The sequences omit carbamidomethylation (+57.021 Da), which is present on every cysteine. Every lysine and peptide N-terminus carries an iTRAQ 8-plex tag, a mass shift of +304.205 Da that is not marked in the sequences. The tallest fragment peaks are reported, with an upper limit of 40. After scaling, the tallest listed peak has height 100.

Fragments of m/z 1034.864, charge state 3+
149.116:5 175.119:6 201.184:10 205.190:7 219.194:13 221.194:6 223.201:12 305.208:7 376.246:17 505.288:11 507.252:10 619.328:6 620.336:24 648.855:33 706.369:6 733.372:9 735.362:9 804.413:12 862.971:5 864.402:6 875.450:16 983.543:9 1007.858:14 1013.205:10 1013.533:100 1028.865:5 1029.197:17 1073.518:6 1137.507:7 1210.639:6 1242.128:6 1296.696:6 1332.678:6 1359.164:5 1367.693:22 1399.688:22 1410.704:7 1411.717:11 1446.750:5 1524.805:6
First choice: AENNAAM[Oxidation]DQLSLLDKEDISSASR
Confidence: 0.99
Not ruled out: none
Modifications: oxidation on M7
Chemical formula: C114[13C]14H216N36[15N]2O48S
Matched intensity: 69%
Species: Phaeodactylum tricornutum
Order taken from the database: M7-D8, Q9-L10, S11-L12, S19-S22
Assignments:
175.119  y1
376.246  b1
505.288  b2
507.252  y5
619.328  b3
620.336  y6
648.855  y9^2
706.369  y10^2
733.372  b4
735.362  y7
804.413  b5
862.971  y13^2
864.402  y8
875.450  b6
983.543  y15^2
1013.533  p-CH4SO^3
1028.865  p-H2O^3
1029.197  p-NH3^3
1073.518  b8-CH4SO
1137.507  b8
1242.128  b17^2
1296.696  y9
1411.717  y10
1524.805  y11

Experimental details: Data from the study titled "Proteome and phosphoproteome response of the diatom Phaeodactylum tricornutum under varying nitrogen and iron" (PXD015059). Sample species: Phaeodactylum tricornutum. enzyme=trypsin. The peptides were measured on LTQ Orbitrap Velos.